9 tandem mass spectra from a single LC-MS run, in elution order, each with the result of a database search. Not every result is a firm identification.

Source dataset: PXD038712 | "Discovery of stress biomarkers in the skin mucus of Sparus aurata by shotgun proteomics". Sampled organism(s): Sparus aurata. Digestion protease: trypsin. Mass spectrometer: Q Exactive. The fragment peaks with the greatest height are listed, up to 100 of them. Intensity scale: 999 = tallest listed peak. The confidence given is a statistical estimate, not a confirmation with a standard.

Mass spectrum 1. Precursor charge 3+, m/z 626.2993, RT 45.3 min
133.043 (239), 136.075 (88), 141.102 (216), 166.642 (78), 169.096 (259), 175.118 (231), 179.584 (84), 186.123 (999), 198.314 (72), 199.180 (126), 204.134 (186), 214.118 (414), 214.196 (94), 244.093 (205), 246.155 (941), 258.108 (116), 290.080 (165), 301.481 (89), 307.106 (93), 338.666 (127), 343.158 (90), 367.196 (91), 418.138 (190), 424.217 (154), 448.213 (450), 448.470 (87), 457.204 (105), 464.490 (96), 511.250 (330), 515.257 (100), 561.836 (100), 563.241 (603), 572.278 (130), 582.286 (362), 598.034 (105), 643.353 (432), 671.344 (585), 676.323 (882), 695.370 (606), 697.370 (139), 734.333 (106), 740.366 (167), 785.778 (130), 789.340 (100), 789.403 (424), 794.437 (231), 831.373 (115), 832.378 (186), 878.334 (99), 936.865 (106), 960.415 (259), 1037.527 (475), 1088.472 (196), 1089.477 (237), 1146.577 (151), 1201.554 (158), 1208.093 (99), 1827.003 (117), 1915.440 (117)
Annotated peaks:
- y1 +R, 175.118
- y2 +A, 246.155
- y4 +SD, 448.213
- y5 +D, 563.241
- y6 +I, 676.323
- y6²⁺, 338.666
- y7 +L, 789.403
- b5, 515.257
- b6 +G, 572.278
- b7 +V, 671.344
- b8 +C(+57.02), 831.373
- b9 +E, 960.415
- b10 +Q, 1088.472
- b11 +L, 1201.554
- a7, 643.353
- internal C(+57.02)EQ, 418.138
- imm. C(cam), 133.043
- b10 M+1, 1089.477
Potential peptides: {"AGRTEGVC(+57.02)EQLIDSDAR": 0.99}

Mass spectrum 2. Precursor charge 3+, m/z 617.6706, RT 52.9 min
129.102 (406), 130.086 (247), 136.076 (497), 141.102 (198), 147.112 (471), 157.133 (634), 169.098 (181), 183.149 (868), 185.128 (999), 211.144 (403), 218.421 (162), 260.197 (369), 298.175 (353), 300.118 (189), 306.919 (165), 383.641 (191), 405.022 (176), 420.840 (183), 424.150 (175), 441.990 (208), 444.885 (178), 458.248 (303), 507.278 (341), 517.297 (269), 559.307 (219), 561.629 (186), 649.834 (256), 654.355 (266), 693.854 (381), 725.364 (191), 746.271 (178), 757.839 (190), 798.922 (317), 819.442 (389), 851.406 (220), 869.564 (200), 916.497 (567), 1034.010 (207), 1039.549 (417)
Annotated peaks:
- y1 +K, 147.112
- y2 +I, 260.197
- y4 +QE, 517.297
- y5 +H, 654.355
- y9, 1039.549
- y12²⁺ +STA, 649.834
- b2 +LA, 185.128
- y1-H2O, 129.102
- y1-NH3, 130.086
- a2, 157.133
- internal PLS, 298.175
Potential peptides: {"LAAPLSSTAGSQIHQEIK": 0.90}

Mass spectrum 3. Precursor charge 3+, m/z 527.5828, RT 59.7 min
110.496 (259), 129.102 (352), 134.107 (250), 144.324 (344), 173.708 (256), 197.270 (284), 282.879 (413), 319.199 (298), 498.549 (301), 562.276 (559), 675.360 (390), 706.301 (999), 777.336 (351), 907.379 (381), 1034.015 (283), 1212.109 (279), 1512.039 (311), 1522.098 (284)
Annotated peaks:
- y4, 562.276
- y5 +L, 675.360
- b6, 706.301
- b7 +A, 777.336
Potential peptides: {"RMTMADAELNC(+57.02)IR": 0.90}

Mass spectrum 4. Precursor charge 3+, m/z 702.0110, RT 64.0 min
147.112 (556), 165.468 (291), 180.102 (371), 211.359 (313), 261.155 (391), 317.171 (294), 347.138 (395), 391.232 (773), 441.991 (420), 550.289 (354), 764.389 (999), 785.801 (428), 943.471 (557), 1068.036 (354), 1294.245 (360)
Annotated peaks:
- y1 +K, 147.112
- y2 +N, 261.155
- y13²⁺, 764.389
- y16²⁺ +QMV, 943.471
- b3 +AM(+15.99)Q, 347.138
Potential peptides: {"AM(+15.99)QMVPQRDSALQEELNK": 0.90}

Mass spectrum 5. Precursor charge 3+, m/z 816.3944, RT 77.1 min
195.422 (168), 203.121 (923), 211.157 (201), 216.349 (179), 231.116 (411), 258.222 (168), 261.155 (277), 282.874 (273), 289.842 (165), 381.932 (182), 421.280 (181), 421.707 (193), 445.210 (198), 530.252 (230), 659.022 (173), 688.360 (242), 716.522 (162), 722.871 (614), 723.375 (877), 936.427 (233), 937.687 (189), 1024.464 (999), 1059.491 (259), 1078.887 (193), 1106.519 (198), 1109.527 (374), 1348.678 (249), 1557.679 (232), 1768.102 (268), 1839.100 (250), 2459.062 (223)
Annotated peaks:
- y2 +NK, 261.155
- y7, 688.360
- y19²⁺, 1059.491
- b2 +MV, 231.116
- b4 +VD, 445.210
- y17-H2O²⁺, 936.427
- a2, 203.121
Potential peptides: {"MVVDLSEEEKNENLEGDAALNK": 0.60}

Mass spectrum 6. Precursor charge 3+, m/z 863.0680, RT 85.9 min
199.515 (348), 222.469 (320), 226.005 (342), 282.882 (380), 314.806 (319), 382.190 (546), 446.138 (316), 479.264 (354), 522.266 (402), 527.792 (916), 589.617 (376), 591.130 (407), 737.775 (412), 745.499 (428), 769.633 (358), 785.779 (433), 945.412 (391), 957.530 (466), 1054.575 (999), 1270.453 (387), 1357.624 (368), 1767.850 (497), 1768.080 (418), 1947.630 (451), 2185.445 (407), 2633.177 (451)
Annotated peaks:
- y8, 957.530
- y8²⁺, 479.264
- y9 +P, 1054.575
- y9²⁺, 527.792
- b3 +MLH, 382.190
- b8, 945.412
Potential peptides: {"MLHYGDVEEDTENPPIETLQEK": 0.60}

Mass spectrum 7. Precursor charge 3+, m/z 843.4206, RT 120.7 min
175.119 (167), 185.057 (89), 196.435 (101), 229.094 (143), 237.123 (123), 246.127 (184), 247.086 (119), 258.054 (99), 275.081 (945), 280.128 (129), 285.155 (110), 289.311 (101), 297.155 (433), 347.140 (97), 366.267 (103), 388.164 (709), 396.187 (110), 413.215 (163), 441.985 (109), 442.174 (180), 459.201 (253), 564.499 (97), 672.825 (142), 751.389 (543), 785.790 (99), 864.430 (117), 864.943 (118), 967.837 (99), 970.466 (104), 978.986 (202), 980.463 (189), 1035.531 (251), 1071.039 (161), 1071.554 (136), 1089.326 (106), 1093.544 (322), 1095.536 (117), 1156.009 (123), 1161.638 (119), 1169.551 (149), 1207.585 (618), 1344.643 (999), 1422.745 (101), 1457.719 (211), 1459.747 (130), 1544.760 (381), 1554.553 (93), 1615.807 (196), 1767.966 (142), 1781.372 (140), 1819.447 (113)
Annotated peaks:
- y1 +R, 175.119
- y5, 751.389
- y7 +ND, 980.463
- y8 +I, 1093.544
- y9 +N, 1207.585
- y10 +H, 1344.643
- y10²⁺, 672.825
- y11 +I, 1457.719
- y12 +S, 1544.760
- y13 +A, 1615.807
- y14²⁺ +L, 864.943
- y17²⁺ +GGN, 978.986
- y18²⁺ +L, 1035.531
- y19²⁺ +A, 1071.039
- b2 +NC(+57.02), 275.081
- b3 +I, 388.164
- b4 +A, 459.201
- y17-NH3²⁺, 970.466
- b2-NH3, 258.054
- b4-NH3, 442.174
- a2, 247.086
- internal GGN, 229.094
- internal GNL, 285.155
Potential peptides: {"NC(+57.02)IALGGNLASIHNINDYNWIR": 0.99}

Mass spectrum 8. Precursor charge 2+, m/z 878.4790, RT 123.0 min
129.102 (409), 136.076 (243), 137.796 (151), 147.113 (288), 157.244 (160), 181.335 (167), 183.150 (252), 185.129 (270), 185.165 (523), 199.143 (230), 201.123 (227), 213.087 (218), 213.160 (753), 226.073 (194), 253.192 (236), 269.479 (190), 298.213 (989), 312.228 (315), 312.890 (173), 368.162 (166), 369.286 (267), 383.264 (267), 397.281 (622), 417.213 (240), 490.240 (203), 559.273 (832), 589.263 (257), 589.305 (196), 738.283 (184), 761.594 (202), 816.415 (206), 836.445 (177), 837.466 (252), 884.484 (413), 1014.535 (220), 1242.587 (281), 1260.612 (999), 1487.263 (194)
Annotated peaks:
- y1 +K, 147.113
- y5, 559.273
- y8 +GSI, 816.415
- y12, 1260.612
- b2 +AL, 185.129
- b3 +I, 298.213
- b4 +V, 397.281
- y1-H2O, 129.102
- y2-NH3, 201.123
- a4, 369.286
- internal IVV, 312.228
- internal PFAEGS, 589.263
Potential peptides: {"ALIVVPFAEGSIPDEAK": 0.90}

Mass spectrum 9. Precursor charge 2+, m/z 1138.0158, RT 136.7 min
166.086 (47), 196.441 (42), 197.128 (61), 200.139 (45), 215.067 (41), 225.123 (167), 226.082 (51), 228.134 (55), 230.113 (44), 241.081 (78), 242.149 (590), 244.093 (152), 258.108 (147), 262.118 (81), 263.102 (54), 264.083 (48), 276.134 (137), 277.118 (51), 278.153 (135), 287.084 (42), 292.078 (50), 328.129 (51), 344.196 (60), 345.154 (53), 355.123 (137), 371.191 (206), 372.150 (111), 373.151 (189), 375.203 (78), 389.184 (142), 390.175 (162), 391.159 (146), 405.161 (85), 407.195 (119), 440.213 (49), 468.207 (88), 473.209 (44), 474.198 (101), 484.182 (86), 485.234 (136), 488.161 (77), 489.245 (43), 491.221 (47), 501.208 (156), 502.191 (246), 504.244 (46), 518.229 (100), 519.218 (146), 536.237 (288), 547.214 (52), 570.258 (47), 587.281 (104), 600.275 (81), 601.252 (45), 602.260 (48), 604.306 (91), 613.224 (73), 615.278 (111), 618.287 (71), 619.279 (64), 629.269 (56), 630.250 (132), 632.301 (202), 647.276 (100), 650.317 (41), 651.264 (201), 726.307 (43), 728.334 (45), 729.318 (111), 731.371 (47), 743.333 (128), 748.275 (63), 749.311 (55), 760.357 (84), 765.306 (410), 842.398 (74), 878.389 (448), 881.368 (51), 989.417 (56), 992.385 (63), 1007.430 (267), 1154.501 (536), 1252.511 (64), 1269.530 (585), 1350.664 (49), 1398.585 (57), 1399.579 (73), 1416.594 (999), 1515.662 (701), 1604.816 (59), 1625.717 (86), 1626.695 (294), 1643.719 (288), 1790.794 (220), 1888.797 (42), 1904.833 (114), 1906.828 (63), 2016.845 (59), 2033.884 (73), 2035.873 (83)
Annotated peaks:
- y2 +MK, 278.153
- y3 +E, 407.195
- y4 +E, 536.237
- y5 +D, 651.264
- y6 +N, 765.306
- y7 +L, 878.389
- y8 +E, 1007.430
- y9 +F, 1154.501
- y10 +D, 1269.530
- y11 +F, 1416.594
- y12 +V, 1515.662
- y13 +Q, 1643.719
- y14 +F, 1790.794
- y15 +N, 1904.833
- y16 +E, 2033.884
- b2 +IQ, 242.149
- b3 +E, 371.191
- b4 +N, 485.234
- b5 +F, 632.301
- b6 +Q, 760.357
- y3-H2O, 389.184
- y4-H2O, 518.229
- y6-NH3, 748.275
- y8-H2O, 989.417
- y10-NH3, 1252.511
- y11-H2O, 1398.585
- y11-NH3, 1399.579
- y13-H2O, 1625.717
- y13-NH3, 1626.695
- y16-NH3, 2016.845
- b2-NH3, 225.123
- b4-NH3, 468.207
- b5-NH3, 615.278
- b6-NH3, 743.333
- b7-NH3, 842.398
- a5, 604.306
- internal QV-CO, 200.139
- internal EN-H2O, 226.082
- internal QV, 228.134
- internal QE-CO, 230.113
- internal EN, 244.093
- internal QE, 258.108
- internal NF, 262.118
- internal FD, 263.102
- internal FQ, 276.134
- internal FE, 277.118
- internal QEN, 372.150
- internal ENF-H2O, 373.151
- internal FQV, 375.203
- internal NFQ, 390.175
- internal ENF, 391.159
- internal NDEE, 488.161
- internal NFQV, 489.245
- internal FELN, 504.244
- internal QENF, 519.218
Potential peptides: {"IQENFQVFDFELNDEEMK": 0.99}